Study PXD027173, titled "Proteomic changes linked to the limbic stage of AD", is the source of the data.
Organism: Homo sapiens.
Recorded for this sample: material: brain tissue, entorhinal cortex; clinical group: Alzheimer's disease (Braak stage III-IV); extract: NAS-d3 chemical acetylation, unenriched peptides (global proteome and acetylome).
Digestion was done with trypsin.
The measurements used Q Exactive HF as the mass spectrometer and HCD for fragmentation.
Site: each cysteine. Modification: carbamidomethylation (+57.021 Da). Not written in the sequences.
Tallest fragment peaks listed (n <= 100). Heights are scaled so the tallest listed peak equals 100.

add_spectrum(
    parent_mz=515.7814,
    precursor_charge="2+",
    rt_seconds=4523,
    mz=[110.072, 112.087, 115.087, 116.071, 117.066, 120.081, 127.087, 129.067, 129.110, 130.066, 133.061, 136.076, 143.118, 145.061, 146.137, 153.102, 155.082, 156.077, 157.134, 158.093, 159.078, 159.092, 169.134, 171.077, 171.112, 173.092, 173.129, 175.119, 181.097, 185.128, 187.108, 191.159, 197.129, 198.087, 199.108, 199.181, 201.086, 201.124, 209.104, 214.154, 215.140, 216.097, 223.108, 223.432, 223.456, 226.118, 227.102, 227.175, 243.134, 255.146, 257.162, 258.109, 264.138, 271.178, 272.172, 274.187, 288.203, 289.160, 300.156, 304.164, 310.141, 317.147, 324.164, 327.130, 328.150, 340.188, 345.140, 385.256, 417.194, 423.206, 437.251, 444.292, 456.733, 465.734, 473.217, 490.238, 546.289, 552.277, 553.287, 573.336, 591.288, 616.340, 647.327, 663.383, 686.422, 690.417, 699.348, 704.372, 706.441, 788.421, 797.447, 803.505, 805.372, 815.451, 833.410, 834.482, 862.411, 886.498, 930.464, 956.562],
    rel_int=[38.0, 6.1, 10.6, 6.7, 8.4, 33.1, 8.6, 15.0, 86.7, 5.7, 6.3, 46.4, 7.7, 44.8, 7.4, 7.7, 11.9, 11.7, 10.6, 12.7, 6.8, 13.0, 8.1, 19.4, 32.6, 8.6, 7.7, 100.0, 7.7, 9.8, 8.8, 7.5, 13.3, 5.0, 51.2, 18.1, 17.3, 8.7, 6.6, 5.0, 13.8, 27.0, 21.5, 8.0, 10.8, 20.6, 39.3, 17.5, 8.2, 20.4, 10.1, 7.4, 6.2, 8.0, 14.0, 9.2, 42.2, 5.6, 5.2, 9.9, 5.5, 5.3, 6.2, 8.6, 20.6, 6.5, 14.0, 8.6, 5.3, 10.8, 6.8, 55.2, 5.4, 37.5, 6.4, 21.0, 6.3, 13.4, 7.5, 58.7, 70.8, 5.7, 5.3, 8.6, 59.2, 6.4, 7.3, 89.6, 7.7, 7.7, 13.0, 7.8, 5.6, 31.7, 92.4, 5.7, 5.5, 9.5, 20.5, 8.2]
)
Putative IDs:
- SGAELEGLVR | 99%
Elemental formula: C43H75N13O16 | Error: +2.7 ppm | Explained intensity: 25% | Backbone bonds with an ion: 7 of 9 | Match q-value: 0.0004 | Protein: Vesicle-fusing ATPase (NSF, P46459) | Protein positions: 437-446 | Measured neutral mass: 1029.548 Da | Peptide ends: one end was not made by the enzyme | Order not shown by the fragments: S1-G2, G7-L8
Peak identities:
112.087  immonium R-NH3
117.066  a2
145.061  b2
158.093  y1-NH3
175.119  y1
198.087  b3-H2O
216.097  b3
257.162  y2-NH3
258.109  GAE internal
274.187  y2
300.156  LEG internal
317.147  a4
327.130  b4-H2O
345.140  b4
444.292  y4
573.336  y5
686.422  y6
797.447  y7-H2O
886.498  y8